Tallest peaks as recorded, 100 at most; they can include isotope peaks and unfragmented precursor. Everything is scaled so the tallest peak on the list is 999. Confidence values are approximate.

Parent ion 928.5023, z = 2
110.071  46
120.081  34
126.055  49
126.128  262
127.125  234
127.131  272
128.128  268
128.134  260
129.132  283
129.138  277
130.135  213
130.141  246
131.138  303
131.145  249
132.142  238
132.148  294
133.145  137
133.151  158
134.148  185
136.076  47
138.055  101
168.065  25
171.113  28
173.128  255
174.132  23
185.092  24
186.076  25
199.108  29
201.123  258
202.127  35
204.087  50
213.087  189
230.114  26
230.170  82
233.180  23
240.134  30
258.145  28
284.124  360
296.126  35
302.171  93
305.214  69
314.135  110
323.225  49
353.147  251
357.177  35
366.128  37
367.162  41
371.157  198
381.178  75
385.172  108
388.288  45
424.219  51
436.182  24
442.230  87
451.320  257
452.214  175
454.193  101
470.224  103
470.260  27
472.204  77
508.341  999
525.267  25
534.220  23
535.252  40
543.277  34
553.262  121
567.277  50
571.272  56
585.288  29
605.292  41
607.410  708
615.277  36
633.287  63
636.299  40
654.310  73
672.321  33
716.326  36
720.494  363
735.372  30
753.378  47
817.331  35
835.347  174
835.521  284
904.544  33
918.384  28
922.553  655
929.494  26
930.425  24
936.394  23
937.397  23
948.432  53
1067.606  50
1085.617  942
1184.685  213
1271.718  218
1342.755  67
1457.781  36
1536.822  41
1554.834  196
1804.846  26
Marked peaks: y1 451.320 | y2 508.341 | y3 607.410 | y4 720.494 | y5 835.521 | y6 922.553 | y7 1085.617 | y8 1184.685 | y9 1271.718 | y10 1342.755 | y11 1457.781 | y12 1554.834 | b2 201.123 | b3 302.171 | b6 585.288 | b7 672.321 | y6-H2O 904.544 | y7-H2O 1067.606 | y12-H2O 1536.822 | b6-H2O 567.277 | b7-H2O 654.310 | b8-H2O 753.378 | a2 173.128 | int(TP-CO) 171.113 | int(PD-CO) 185.092 | int(TP) 199.108 | int(PD) 213.087 | int(ASV-H2O) 240.134 | int(ASV) 258.145 | int(PDA) 284.124 | int(TPD-H2O) 296.126 | int(TPD) 314.135 | int(YSD) 366.128 | int(PDAS) 371.157 | int(TPDA) 385.172 | int(PDASV) 470.224 | int(PDASVY) 633.287 | immonium Y 136.076 | tag ion 305.214 | reporter 126.128 | reporter 127.125 | reporter 127.131 | reporter 128.128 | reporter 128.134 | reporter 129.132 | reporter 129.138 | reporter 130.135 | reporter 130.141 | reporter 131.138 | reporter 131.145 | reporter 132.142 | reporter 132.148 | reporter 133.145 | reporter 133.151 | reporter 134.148 | a2 isotope 174.132 | b2 isotope 202.127
Match: TVTPDASVYSDIVGK(+304.21)
Assignment confidence: 99%
Other possibilities: n/a
PTMs: a TMTpro tag on K15 | Bond coverage: 13 of 14 | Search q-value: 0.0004 | Protein match: TBC1 domain family member 24 (Tbc1d24, A0A0G2K5B0) | Location: 66-80 | Neutral mass: 1854.990 Da | Order not fixed by the main ion series: T1-V2

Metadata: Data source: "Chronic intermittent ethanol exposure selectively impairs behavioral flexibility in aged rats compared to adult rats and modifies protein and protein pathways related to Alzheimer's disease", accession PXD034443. Material from Rattus norvegicus was analysed. The sample: material: hippocampus; time: young adult (8 weeks old at start); tmt mix: ethanol gavage and water gavage rats; fraction: 16. The digestion used trypsin. Source instrument: Q Exactive HF.